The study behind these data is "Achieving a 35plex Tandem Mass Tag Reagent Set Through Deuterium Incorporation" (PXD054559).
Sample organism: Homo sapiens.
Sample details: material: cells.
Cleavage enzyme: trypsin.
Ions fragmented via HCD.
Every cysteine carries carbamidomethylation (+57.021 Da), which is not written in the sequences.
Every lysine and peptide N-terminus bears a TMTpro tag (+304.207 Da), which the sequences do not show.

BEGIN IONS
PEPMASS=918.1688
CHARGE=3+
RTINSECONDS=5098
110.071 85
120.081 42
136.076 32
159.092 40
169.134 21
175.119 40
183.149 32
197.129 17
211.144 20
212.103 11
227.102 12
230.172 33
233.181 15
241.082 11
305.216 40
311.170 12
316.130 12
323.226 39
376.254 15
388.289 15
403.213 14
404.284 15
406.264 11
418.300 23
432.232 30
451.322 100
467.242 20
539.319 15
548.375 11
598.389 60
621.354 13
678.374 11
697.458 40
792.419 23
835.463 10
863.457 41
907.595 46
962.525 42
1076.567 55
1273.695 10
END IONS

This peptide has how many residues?
Number of residues: 19.

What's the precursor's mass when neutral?
Subtract 1.00728 from the m/z and multiply the result by 3: 2751.485 Da.

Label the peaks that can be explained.
451.322 [y1], 598.389 [y2], 697.458 [y3], 907.595 [y5], 406.264 [b1], 621.354 [b3], 678.374 [b4], 792.419 [b5], 863.457 [b6], 962.525 [b7], 1076.567 [b8], 835.463 [a6], 169.134 [internal PV-CO], 183.149 [internal PI-CO], 197.129 [internal PV], 211.144 [internal PI], 212.103 [internal NP], 227.102 [internal EP], 311.170 [internal VNP], 316.130 [internal WE], 120.081 [imm F], 159.092 [imm W], 305.216 [whole tag]

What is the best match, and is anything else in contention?
TSQGNAVNPVWEEEPIVFK (firm)

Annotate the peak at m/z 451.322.
The signal at m/z 451.322 corresponds to y1, namely the last residue (K), charge 1+.

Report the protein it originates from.
1-phosphatidylinositol 4,5-bisphosphate phosphodiesterase beta-1 (PLCB1, Q9NQ66), residues 717 to 735.

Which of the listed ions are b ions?
b1, b3, b4, b5, b6, b7 and b8.

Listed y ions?
y1, y2, y3 and y5.